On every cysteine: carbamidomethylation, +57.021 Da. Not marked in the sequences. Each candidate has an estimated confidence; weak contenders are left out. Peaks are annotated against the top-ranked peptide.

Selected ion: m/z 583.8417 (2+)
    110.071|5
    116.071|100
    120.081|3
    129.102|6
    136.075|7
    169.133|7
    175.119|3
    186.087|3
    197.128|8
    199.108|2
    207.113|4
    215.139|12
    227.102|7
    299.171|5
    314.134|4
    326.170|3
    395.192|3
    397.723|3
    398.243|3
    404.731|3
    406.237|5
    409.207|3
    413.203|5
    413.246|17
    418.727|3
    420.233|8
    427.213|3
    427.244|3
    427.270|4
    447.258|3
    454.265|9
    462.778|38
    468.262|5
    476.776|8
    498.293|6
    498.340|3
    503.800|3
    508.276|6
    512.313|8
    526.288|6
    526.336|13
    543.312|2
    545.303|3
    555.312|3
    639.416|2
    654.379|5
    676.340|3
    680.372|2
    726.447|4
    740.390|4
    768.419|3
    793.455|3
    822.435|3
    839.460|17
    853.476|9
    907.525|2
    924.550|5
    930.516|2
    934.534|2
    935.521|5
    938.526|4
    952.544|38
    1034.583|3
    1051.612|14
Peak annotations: y1 at 116.071, y2 at 215.139, b2 at 197.128, b3 at 326.170, b4 at 413.203, b5 at 526.288, b6 at 654.379, b7 at 768.419, b8 at 839.460, b8^2 at 420.233, b9 at 952.544, b9^2 at 476.776, b10 at 1051.612, b4-H2O at 395.192, b5-H2O at 508.276, b8-NH3 at 822.435, b9-H2O at 934.534, b9-NH3 at 935.521, b9-NH3^2 at 468.262, b10-NH3 at 1034.583, a2 at 169.133, a5 at 498.293, a9 at 924.550, internal-NA at 186.087, internal-PE-CO at 199.108, internal-PE at 227.102, internal-NAL at 299.171, internal-PES at 314.134, internal-PESIK at 555.312
Top candidate: VPESIKNALVP (confidence 0.99)
Modified residues: none; Theoretical neutral mass: 1165.6707 Da; Error: -1.6 ppm; Explained intensity: 61%; Cleavages seen: 9 of 10; From protein: 3'(2'),5'-bisphosphate nucleotidase 1 (BPNT1, O95861); Organism: Homo sapiens; Precursor neutral mass: 1165.669 Da

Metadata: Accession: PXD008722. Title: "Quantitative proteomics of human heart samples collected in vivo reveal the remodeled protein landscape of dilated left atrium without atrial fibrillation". Organism of origin: Homo sapiens. Sample details: material: right atrium biopsy; clinical group: mitral valve regurgitation; fraction: 9. Proteins were cut into peptides with trypsin. Measured on Q Exactive (HCD).